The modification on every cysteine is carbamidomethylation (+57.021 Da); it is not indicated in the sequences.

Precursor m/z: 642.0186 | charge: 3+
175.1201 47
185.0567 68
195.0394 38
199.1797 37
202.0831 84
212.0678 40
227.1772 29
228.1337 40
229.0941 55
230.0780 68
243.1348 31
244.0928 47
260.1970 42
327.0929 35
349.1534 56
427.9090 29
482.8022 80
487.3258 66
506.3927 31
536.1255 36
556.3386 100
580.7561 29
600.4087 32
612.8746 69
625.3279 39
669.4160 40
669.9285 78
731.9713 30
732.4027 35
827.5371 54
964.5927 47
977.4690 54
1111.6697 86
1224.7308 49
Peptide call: DNNNEIIFHNLLLNLK
Chance of being right: 99%
Modified residues: none; Chemical formula: C86H138N24O26; Calculated monoisotopic mass: 1923.0214 Da; Explained intensity: 66%; Bond coverage: 9 of 15; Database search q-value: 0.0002; Neutral mass: 1923.034 Da
Annotation: y(2) at 260.1970, y(4) at 487.3258, y(5) at 600.4087, y(7) at 827.5371, y(8) at 964.5927, y(8)++ at 482.8022, y(9) at 1111.6697, y(9)++ at 556.3386, y(10) at 1224.7308, y(10)++ at 612.8746, y(11)++ at 669.4160, b(2) at 230.0780, b(2)-H2O at 212.0678, b(3)-NH3 at 327.0929, a(2) at 202.0831, int(II-CO) at 199.1797, int(II) at 227.1772, int(NL) at 228.1337, int(NN) at 229.0941, int(EI) at 243.1348, int(NE) at 244.0928

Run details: Sample conditions: organism: Plasmodium falciparum; strain: NF54; extract: streptavidin pull-down of biotinylated proteins; method: nanoLC-MS/MS Orbitrap Exploris 480 DDA positive mode. Protease used: trypsin. Fragmentation type: HCD.